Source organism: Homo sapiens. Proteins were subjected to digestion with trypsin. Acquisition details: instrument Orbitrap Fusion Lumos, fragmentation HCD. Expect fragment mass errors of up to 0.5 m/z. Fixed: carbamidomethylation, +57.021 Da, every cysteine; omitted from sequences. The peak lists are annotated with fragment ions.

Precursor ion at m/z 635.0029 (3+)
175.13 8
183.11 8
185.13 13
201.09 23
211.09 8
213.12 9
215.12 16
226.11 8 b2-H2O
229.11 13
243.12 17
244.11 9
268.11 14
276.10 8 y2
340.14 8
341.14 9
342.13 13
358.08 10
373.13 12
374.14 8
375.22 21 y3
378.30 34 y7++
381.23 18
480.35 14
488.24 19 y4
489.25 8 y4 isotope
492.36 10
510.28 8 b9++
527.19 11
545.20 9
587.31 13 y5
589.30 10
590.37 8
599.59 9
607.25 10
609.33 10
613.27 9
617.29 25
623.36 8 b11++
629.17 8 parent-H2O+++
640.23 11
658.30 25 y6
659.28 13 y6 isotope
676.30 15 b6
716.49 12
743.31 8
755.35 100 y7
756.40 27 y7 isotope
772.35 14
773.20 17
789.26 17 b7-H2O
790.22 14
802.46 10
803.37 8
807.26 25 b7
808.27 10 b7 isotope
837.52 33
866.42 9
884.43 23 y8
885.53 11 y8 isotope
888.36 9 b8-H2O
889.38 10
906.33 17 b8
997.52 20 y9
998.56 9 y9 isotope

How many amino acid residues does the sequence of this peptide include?
17 residues in total.

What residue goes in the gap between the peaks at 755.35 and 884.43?
The residue mass of glutamate (E) is 129.04, which matches the gap of 129.08.

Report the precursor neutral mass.
It comes to 1901.987 Da, via (m/z − 1.00728) × 3.

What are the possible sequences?
ENM[Oxidation]ATLMVLEPAVIVEK
How sure: 99%